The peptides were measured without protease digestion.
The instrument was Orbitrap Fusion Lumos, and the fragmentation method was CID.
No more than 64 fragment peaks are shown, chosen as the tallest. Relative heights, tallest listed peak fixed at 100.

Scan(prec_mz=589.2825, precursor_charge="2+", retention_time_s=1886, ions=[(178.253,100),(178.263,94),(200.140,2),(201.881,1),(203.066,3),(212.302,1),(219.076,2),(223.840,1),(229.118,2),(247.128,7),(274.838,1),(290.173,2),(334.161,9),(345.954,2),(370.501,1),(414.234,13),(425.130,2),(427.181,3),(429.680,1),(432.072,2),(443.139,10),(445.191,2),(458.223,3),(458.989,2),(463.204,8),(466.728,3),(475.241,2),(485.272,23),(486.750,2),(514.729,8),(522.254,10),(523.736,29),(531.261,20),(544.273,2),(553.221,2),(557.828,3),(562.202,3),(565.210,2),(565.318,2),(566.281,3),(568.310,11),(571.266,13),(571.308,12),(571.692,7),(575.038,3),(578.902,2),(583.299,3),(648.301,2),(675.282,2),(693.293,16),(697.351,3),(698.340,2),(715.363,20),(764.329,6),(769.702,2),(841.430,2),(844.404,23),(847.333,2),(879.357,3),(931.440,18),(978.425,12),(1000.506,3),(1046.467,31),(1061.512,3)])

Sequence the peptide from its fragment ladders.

The precursor, m/z 589.2825 with charge state 2+, has neutral mass 1176.550 Da.

y fragments, read from the C-terminus, starting with one water and one proton (19.018):
y2 247.128: +228.110 = a gap consistent with D + L/I, or E + V, or M + P
y3 334.161: +87.033 = S
y4 463.204: +129.043 = E
y6 693.293: +230.089 = a gap consistent with E + T, or M + V
y7 764.329: +71.036 = A
y8 879.357: +115.028 = D
y9 978.425: +99.068 = V
Interval from the last y ion to the full peptide (MH+): 199.13 = a gap consistent with A + K

Start at 1.007 (a proton) and follow the b series from the N-terminus:
b2 200.140: +199.133 = a gap consistent with A + K
b4 414.234: +214.094 = a gap consistent with D + V
b5 485.272: +71.038 = A
b7 715.363: +230.091 = a gap consistent with E + T, or M + V
b8 844.404: +129.041 = E
b9 931.440: +87.036 = S
b10 1046.467: +115.027 = D
From: last b ion; to: whole peptide (MH+ - H2O); difference: 113.08 = L/I

Sequence with mass gaps: <199.133>VDA<230.091>ESDL. Any L could be I.

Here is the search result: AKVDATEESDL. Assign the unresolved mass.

AK accounts for the 199.133 gap (calc. 199.132).
TE accounts for the 230.091 gap (calc. 230.090).
Total: 1176.551 Da calculated, 1176.550 Da from the precursor.

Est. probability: 0.99
Peak annotations:
- 247.13: y2
- 334.16: y3
- 463.20: y4
- 693.29: y6
- 764.33: y7
- 879.36: y8
- 978.43: y9
- 200.14: b2
- 414.23: b4
- 485.27: b5
- 715.36: b7
- 844.40: b8
- 931.44: b9
- 1046.47: b10
- 523.74: b10^2
- 229.12: y2-18
- 445.19: y4-18
- 675.28: y6-18
- 568.31: b6-18
- 697.35: b7-18
- 698.34: b7-17
- 514.73: b10-18^2
- 203.07: int SD